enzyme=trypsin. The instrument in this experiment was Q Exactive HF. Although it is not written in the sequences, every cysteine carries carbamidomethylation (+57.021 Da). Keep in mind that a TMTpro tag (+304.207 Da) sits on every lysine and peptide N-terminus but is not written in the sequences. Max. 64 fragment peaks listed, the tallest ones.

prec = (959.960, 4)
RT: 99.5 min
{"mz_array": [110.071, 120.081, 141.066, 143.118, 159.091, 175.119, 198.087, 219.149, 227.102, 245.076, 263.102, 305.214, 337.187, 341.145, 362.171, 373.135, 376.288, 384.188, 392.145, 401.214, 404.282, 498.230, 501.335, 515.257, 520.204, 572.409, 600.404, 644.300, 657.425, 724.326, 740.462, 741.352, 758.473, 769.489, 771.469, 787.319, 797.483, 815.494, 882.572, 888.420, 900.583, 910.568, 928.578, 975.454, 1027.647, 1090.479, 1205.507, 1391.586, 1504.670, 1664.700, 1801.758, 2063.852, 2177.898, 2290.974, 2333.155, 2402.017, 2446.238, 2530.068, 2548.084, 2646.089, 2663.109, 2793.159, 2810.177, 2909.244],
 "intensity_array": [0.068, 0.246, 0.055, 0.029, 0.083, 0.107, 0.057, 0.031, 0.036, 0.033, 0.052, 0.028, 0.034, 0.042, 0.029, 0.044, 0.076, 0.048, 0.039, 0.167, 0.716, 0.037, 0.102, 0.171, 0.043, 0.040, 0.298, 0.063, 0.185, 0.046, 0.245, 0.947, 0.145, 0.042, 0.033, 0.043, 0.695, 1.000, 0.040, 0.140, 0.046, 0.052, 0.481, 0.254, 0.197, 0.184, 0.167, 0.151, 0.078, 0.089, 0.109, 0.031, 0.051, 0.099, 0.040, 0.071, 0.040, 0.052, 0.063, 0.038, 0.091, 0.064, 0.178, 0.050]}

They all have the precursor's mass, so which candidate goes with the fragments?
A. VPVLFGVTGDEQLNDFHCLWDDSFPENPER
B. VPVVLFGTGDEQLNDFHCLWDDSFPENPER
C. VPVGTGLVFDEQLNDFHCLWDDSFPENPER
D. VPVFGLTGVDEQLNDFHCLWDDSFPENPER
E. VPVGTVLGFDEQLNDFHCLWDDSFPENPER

(C)
The counts of b and y ions that match are 23 for A, 23 for B, 30 for C, 23 for D and 27 for E.

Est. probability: 99%
Labelled peaks: 110.071 immonium H | 120.081 immonium F | 159.091 immonium W | 175.119 y1 | 227.102 internal PE | 245.076 internal DE | 263.102 internal FD | 305.214 tag ion | 341.145 internal PEN | 362.171 y6-H2O²⁺ | 373.135 internal DEQ | 376.288 a1 | 384.188 y3-NH3 | 392.145 internal FDE | 401.214 y3 | 404.282 b1 | 498.230 y4-NH3 | 501.335 b2 | 515.257 y4 | 520.204 internal FDEQ | 572.409 a3 | 600.404 b3 | 644.300 y5 | 657.425 b4 | 724.326 y6-NH3 | 740.462 b5-H2O | 741.352 y6 | 758.473 b5 | 797.483 b6-H2O | 815.494 b6 | 888.420 y7 | 900.583 a7 | 910.568 b7-H2O | 928.578 b7 | 975.454 y8 | 1027.647 b8 | 1090.479 y9 | 1205.507 y10 | 1391.586 y11 | 1504.670 y12 | 1664.700 y13 | 1801.758 y14 | 2063.852 y16 | 2177.898 y17 | 2290.974 y18 | 2333.155 b18 | 2402.017 y19-NH3 | 2446.238 b19 | 2530.068 y20-H2O | 2548.084 y20 | 2646.089 y21-NH3 | 2663.109 y21 | 2793.159 y22-NH3 | 2810.177 y22 | 2909.244 y23